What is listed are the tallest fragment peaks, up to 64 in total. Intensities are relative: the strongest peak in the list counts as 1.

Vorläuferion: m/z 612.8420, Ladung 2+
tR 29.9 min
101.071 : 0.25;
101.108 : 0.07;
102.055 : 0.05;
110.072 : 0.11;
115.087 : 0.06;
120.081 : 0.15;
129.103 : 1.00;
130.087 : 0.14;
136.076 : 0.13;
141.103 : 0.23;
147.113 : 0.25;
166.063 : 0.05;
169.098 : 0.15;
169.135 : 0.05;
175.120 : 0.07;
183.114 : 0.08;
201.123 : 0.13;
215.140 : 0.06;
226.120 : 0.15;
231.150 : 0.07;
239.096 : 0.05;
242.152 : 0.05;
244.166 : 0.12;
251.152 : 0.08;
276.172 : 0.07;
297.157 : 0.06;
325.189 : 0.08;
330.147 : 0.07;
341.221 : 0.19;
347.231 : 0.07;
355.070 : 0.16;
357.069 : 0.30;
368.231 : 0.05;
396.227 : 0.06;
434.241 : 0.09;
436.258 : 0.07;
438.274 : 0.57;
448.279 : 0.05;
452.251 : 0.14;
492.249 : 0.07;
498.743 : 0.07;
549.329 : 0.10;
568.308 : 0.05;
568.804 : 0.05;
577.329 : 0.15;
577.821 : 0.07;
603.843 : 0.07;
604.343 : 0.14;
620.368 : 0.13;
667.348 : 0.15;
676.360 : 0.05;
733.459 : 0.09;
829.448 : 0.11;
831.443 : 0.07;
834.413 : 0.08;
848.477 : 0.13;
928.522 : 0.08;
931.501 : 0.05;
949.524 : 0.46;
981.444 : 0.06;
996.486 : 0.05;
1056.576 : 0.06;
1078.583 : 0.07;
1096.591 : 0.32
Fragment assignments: y1 147.113, y3 347.231, y4 448.279, y5 549.329, y6 620.368, y8 848.477, y9 949.524, y10 1096.591, b2 276.172, b4 492.249, b10 1078.583, y1-H2O 129.103, y1-NH3 130.087, y8-NH3 831.443, a1 101.108, p-H2O^2+ 603.843, F immonium 120.081
Interpretation: KFTDIATTSLK
Estimated probability: 90%
Chemical formula: C55H93N13O18
Calculated monoisotopic mass: 1223.6762 Da
Stretches of unproven order: S9-L10

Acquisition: Sample organism: Saccharomyces cerevisiae. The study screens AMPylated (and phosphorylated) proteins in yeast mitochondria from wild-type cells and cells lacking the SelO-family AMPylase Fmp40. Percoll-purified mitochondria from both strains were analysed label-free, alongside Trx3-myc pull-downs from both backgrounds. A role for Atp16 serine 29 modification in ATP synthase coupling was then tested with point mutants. Conditions of this sample: material: mitochondria; method: Orbitrap Exploris 480, DDA positive mode. The enzyme used for digestion was trypsin.